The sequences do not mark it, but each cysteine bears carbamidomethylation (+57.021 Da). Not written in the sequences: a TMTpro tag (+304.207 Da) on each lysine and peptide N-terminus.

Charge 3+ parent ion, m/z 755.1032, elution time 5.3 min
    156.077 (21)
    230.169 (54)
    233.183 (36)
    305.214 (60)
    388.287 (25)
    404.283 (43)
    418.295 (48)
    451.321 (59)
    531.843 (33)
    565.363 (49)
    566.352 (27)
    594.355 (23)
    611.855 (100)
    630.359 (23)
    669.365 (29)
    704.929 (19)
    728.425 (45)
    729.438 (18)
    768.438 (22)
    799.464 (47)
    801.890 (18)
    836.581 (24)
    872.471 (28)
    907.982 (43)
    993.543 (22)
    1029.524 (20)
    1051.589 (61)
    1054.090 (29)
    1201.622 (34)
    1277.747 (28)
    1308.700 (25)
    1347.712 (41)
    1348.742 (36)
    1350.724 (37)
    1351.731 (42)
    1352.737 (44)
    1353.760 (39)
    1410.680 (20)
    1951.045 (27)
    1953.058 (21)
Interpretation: VKPECLEAYNK
Match confidence: almost certain
Also possible: none close
Modifications: only the fixed ones | Error: +0.6 ppm | Backbone bonds with an ion: 8 of 10 | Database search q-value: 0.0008 | Protein: Protein NipSnap homolog 2 (NIPSNAP2, O75323) | Position in protein: 81-91 | Peptide ends: one end was not made by the enzyme | Stretches of unproven order: P3-E4, L6-E7
Peak annotations: 305.214 cleaved tag; 404.283 b1+; 451.321 y1+; 531.843 b4++; 565.363 y2+; 611.855 b5++; 728.425 y3+; 768.438 b8++; 799.464 y4+; 836.581 b2+; 1201.622 y7+; 1410.680 y9-NH3+

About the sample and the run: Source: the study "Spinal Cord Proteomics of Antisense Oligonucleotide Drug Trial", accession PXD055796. The sample under study is from Homo sapiens. Sample conditions: run type: fraction series; material: spinal cord tissue; extract: high-pH reversed-phase peptide fraction; fraction: 06. Enzymatic digestion was performed using trypsin. Fragmentation by HCD; spectra measured on Orbitrap Astral.